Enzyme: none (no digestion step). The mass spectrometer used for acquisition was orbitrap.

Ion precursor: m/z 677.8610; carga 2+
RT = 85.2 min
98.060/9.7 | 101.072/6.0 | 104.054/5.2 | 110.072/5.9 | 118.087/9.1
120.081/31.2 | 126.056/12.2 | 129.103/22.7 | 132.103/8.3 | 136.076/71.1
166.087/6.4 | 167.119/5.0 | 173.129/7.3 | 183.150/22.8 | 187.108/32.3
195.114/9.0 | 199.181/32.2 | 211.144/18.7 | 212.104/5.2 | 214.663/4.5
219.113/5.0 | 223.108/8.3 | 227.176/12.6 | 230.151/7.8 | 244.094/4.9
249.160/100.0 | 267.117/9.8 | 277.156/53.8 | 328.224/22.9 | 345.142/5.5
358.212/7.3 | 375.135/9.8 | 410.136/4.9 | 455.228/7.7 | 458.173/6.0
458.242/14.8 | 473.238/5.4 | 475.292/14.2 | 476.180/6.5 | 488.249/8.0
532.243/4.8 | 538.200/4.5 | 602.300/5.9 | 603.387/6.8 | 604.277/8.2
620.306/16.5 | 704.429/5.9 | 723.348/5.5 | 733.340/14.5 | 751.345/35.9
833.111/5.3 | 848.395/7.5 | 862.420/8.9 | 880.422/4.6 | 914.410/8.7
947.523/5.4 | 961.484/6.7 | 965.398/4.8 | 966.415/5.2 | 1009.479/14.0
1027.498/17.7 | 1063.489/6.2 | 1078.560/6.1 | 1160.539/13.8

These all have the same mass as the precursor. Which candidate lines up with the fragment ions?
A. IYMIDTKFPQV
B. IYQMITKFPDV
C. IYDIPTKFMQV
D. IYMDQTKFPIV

D - IYMDQTKFPIV. Totals of matched b and y ions: 4 for A, 3 for B, 3 for C and 10 for D.

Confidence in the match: firm, 99%
Interpreted peaks: 101.072: immonium Q | 104.054: immonium M | 118.087: y1 | 120.081: immonium F | 136.076: immonium Y | 183.150: internal-PI-CO | 211.144: internal-PI | 230.151: internal-TK | 244.094: internal-DQ | 249.160: a2 | 277.156: b2 | 328.224: y3 | 345.142: internal-DQT | 358.212: internal-FPI | 375.135: internal-MDQ | 410.136: internal-YMD | 473.238: internal-DQTK | 475.292: y4 | 476.180: internal-MDQT | 538.200: internal-YMDQ | 603.387: y5 | 704.429: y6 | 862.420: b7-H2O | 880.422: b7 | 947.523: y8 | 1009.479: b8-H2O | 1027.498: b8 | 1078.560: y9